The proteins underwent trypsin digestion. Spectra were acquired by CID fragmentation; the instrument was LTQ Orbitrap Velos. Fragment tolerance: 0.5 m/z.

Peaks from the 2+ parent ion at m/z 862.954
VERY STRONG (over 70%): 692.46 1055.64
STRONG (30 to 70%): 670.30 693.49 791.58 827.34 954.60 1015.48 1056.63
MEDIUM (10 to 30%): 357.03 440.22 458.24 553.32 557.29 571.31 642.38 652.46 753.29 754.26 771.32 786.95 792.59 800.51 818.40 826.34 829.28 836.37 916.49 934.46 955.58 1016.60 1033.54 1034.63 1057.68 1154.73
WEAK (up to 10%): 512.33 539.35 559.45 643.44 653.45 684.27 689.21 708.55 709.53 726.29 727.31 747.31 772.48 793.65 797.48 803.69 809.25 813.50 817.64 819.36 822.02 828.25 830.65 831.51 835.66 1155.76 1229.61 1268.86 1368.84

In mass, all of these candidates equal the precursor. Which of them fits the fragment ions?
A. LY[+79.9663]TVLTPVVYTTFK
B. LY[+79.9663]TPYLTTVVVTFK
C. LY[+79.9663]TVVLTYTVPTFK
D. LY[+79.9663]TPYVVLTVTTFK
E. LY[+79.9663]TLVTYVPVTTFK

Option E, LY[+79.9663]TLVTYVPVTTFK.

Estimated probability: 0.99
Matched peaks: b3-H2O 440.22, b3 458.24, b4-H2O 553.32, b4 571.31, a5 642.38, b5-H2O 652.46, b5-H2O M+1 653.45, b5 670.30, y6 692.46, y6 M+1 693.49, b6 771.32, y7 791.58, y7 M+1 792.59, y13-H2O++ 797.48, b7-H2O 916.49, b7 934.46, y8 954.60, y8 M+1 955.58, b8-H2O 1015.48, b8-H2O M+1 1016.60, b8 1033.54, b8 M+1 1034.63, y9 1055.64, y9 M+1 1056.63, y10 1154.73, y10 M+1 1155.76, b10 1229.61, y12 1368.84